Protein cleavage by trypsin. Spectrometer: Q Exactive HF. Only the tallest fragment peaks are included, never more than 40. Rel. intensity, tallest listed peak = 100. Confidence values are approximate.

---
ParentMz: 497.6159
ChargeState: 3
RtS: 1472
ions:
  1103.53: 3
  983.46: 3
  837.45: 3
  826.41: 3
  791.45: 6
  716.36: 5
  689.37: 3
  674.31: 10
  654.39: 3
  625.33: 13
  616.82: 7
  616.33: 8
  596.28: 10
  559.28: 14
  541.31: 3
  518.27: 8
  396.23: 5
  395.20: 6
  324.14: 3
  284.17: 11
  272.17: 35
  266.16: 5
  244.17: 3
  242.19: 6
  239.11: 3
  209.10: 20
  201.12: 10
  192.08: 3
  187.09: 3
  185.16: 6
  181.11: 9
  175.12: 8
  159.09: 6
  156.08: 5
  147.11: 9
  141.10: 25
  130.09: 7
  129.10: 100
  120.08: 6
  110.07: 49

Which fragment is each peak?
147.11 is y1 +K; 284.17 is y2 +H; 541.31 is y4 +KE; 654.39 is y5 +L; 791.45 is y6 +H; 396.23 is y6(2+); 625.33 is y10(2+); 689.37 is y11(2+) +K; 242.19 is b2 +IK; 837.45 is b7; 129.10 is y1-H2O; 130.09 is y1-NH3; 266.16 is y2-H2O; 395.20 is y3-H2O; 616.33 is y10-H2O(2+); 616.82 is y10-NH3(2+); 110.07 is imm. H

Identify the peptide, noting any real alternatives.
IKDLTEHLKEHK [0.99]

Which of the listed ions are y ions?
y1, y2, y4, y5, y6, y10 and y11.